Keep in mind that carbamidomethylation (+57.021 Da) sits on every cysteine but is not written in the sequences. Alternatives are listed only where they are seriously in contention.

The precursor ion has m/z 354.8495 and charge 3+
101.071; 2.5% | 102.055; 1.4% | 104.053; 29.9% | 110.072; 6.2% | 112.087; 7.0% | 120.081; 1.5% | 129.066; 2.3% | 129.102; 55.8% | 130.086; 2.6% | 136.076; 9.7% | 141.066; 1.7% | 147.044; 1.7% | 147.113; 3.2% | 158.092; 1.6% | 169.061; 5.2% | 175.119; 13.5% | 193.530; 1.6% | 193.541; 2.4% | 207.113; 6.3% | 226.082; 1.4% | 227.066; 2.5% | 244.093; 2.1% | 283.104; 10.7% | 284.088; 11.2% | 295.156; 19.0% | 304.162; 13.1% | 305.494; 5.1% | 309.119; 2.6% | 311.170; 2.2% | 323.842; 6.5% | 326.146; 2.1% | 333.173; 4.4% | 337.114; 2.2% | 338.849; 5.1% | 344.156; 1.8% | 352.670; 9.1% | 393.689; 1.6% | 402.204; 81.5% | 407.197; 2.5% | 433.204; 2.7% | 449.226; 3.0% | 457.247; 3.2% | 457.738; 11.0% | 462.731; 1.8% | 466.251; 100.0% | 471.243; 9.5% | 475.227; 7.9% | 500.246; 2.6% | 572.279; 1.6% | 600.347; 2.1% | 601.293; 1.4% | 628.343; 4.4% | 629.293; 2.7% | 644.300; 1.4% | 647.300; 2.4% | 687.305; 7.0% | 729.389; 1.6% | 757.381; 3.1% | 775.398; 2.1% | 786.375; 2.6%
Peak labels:
102.055: immonium E
104.053: immonium M
112.087: immonium R-NH3
158.092: y1-NH3
175.119: y1
295.156: y4(2+)
304.162: y2
311.170: y7(3+)
344.156: y5-NH3(2+)
352.670: y5(2+)
393.689: y6-NH3(2+)
402.204: y6(2+)
433.204: y3
457.247: y7-H2O(2+)
457.738: y7-NH3(2+)
466.251: y7(2+)
500.246: internal VDRE
572.279: y4-NH3
687.305: y5-NH3
786.375: y6-NH3
Possible sequences:
* MKVDREER - 0.99
Modifications: none | Elemental formula: C42H75N15O15S | Error: -2.0 ppm | Explained intensity: 60% | Source protein: Inter-alpha-trypsin inhibitor heavy chain H1 (ITIH1, P19827) | Location: 579-586 | Species: Homo sapiens

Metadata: Sample origin: Homo sapiens. The protein sample was treated with trypsin for digestion. Tandem mass spectra were obtained by HCD.